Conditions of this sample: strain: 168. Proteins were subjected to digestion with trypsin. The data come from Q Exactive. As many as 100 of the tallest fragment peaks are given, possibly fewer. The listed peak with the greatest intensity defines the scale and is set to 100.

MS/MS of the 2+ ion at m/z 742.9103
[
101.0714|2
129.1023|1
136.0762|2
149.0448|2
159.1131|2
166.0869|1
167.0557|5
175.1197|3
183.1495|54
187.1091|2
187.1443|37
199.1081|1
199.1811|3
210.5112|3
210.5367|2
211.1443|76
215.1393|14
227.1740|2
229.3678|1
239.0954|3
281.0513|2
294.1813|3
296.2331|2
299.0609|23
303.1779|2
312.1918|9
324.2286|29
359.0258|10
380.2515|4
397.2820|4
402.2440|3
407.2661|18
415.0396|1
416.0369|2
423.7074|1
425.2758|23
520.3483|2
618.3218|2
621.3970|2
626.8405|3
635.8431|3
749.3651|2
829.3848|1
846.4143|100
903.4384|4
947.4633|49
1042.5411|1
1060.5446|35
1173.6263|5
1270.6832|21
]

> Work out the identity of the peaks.
y1 175.1197
y3 303.1779
y4 402.2440
y6 618.3218
y7 749.3651
y8 846.4143
y8++ 423.7074
y9 947.4633
y10 1060.5446
y11 1173.6263
y12 1270.6832
y12++ 635.8431
b2 215.1393
b3 312.1918
b4 425.2758
y8-NH3 829.3848
y10-H2O 1042.5411
y12-H2O++ 626.8405
b3-H2O 294.1813
b4-H2O 407.2661
b5-H2O 520.3483
b6-H2O 621.3970
a2 187.1443
a4 397.2820
internal LP-CO 183.1495
internal TP 199.1081
internal LL-CO 199.1811
internal LP 211.1443
internal LL 227.1740
internal LPL 324.2286

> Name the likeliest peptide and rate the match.
1) TLPLLTPMSEVAGR [confident]

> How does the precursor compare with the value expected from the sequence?
The calculated m/z comes out at 742.9107, for an error of -0.5 ppm.